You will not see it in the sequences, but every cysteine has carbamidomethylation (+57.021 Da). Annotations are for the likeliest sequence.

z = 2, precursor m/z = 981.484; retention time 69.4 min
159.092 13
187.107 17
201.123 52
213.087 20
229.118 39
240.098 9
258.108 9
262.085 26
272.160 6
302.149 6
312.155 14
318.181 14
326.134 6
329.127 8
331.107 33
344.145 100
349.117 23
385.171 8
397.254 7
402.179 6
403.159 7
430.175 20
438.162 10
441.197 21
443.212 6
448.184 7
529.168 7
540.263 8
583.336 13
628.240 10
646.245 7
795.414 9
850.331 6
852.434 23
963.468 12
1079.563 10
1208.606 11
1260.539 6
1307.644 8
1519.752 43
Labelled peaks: y3 +HLK = 397.254, y4 +W = 583.336, y6 +PD = 795.414, y7 +G = 852.434, y9 +VQ = 1079.563, y10 +E = 1208.606, y13 +PDV = 1519.752, b2 +DI = 229.118, b3 +D = 344.145, b4 +V = 443.212, b5 +P = 540.263, y8-NH3 = 963.468, b3-H2O = 326.134, a2 = 201.123, internal-PD = 213.087, internal-DVP = 312.155, internal-PDVE = 441.197, immonium W = 159.092
Potential peptides:
1) DIDVPDVEVQGPDWHLK [0.99]
Modifications: none | Molecular formula: C88H132N22O29 | Calculated monoisotopic mass: 1960.9531 Da | Matched intensity: 62% | Protein: Neuroblast differentiation-associated protein AHNAK (AHNAK, Q09666) | Position in protein: 860-876 | Taxon: Homo sapiens | Measured neutral mass: 1960.953 Da | Stretches of unproven order: D1-I2, D6-V7, V9-Q10, P12-D13, H15-K17

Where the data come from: The sample derives from Homo sapiens. Sample conditions: clinical group: histologically normal; time: adult; material: prostate; extract: basic reversed-phase peptide fractionation; method: basic reversed-phase fractionation, LTQ Orbitrap Elite; fraction: 05. The fragmentation method was HCD.